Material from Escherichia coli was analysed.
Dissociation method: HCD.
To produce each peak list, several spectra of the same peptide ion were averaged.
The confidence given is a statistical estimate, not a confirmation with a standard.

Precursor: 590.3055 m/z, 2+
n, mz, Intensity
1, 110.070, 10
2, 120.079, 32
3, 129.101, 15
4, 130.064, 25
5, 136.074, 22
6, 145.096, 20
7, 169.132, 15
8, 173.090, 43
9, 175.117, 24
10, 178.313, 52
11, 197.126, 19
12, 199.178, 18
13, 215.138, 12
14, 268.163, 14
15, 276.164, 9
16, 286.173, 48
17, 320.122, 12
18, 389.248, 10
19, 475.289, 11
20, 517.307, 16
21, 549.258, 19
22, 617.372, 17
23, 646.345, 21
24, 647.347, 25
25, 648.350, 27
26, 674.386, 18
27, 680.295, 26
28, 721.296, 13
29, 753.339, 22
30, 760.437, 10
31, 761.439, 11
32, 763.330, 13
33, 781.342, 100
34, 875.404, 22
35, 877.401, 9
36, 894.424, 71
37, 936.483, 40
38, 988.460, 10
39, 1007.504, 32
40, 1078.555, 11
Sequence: TAIITMTESGR
Confidence in the match: secure
Competing matches: none found
PTMs: none
Theoretical neutral mass: 1178.5965 Da
Explained intensity: 48%
From protein: Pyruvate kinase II (pykA, P21599)
Residues: 380-390
Organism: Escherichia coli
Order not fixed by the main ion series: T1-A2, T7-G10
Labelled peaks: y7 (781.342), y8 (894.424), b3 (286.173), b2 (173.090), y9 (1007.504), y6 (680.295), y1 (175.117), a2 (145.096), internal-IT-H2O (197.126), y5 (549.258), b3-H2O (268.163), y7-H2O (763.330), internal-IT (215.138), y8-NH3 (877.401)